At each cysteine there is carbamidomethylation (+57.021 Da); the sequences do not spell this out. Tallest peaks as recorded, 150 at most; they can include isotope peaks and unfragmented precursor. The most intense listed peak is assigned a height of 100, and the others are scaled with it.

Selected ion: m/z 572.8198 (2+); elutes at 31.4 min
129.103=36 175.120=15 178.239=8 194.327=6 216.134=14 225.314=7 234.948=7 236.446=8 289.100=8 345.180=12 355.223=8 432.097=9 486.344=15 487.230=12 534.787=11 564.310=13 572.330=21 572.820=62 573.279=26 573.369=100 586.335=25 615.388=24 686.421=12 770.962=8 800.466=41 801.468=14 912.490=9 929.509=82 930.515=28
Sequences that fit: {"SKENAEIVVR": "high"}
Mods: none; Elemental formula: C48H85N15O17; Calculated monoisotopic mass: 1143.6248 Da; Mass error: +0.2 ppm; Explained intensity: 53%; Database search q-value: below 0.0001; Protein's organism: Caenorhabditis elegans; Observed mass: 1143.625 Da; Residues the ladder does not order: S1-K2, I7-V9
Annotated peaks: 175.120 (y1), 216.134 (b2), 345.180 (b3), 486.344 (y4), 564.310 (p-NH3(2+)), 572.820 (p(2+)), 615.388 (y5), 686.421 (y6), 800.466 (y7), 801.468 (y7 iso1), 912.490 (y8-NH3), 929.509 (y8), 930.515 (y8 iso1)

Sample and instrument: The origin of the sample is Caenorhabditis elegans. Recorded for this sample: material: whole body; genotype: wild type; treatment: Escherichia coli OP50 (control); time: 12 h post L4 (young adult); medium: peptone-free medium plates. The proteins had been digested by trypsin. Acquired on Orbitrap Fusion Lumos with HCD.